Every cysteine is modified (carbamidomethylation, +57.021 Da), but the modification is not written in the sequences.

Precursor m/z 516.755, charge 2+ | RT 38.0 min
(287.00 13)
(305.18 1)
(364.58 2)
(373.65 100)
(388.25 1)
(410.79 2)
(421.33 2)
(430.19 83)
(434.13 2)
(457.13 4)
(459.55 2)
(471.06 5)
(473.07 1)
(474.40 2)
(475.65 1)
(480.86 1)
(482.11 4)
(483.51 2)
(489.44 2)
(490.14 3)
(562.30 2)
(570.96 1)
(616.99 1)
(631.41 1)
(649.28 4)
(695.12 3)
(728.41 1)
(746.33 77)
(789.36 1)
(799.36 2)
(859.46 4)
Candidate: [Acetyl]-MLPSQEASK, 99%
Modifications: acetylation on the N-terminus
Chemical formula: C43H73N11O16S
Intensity explained: 89%
From protein: LHFPL tetraspan subfamily member 4 protein (Lhfpl4, Q5U4E0)
Organism: Mus musculus
Observed mass: 1031.495 Da
Stretches of unproven order: S8-K9
Annotation:
305.18 y3+
434.13 y4+
649.28 y6+
746.33 y7+
373.65 y7++
859.46 y8+
430.19 y8++
287.00 b2+
471.06 b4+
799.36 b7+
421.33 y8-H2O++

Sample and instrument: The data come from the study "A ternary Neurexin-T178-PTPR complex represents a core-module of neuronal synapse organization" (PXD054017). Species listed for the study: Mus musculus and Rattus norvegicus. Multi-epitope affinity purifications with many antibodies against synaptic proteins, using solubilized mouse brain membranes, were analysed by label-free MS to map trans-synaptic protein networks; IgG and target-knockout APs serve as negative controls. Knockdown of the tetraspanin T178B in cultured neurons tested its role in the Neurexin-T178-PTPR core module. Sample details: material: brain membrane fraction; treatment: affinity purification with anti-GBRA1; method: Orbitrap Elite, CID top10. Digestion protease: trypsin. Expect fragment mass errors of up to 0.5 m/z.